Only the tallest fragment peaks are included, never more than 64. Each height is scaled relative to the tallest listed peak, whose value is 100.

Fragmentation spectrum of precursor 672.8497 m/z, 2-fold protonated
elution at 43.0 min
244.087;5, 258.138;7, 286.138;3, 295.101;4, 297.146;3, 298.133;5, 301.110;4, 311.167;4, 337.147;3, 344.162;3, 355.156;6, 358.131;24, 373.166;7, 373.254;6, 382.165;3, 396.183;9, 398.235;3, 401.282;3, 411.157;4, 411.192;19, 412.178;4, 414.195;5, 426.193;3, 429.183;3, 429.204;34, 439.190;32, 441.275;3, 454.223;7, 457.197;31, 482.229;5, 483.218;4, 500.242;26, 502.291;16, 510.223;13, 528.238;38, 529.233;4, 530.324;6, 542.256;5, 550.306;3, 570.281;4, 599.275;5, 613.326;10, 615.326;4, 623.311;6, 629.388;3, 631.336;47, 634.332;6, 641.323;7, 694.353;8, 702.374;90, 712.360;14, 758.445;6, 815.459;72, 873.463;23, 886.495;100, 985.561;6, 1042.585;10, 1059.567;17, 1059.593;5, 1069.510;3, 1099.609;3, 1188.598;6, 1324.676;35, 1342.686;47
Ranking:
1) (cam)-VESVDEVEIIR, 35%
2) something unlisted, 65%
Annotated peaks:
258.138 → a2
286.138 → b2
355.156 → b3-H2O
373.166 → b3
401.282 → y3
454.223 → b4-H2O
530.324 → y4
629.388 → y5
758.445 → y6
873.463 → y7
1059.567 → y9
1188.598 → y10

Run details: Enzymatic digestion was performed using trypsin.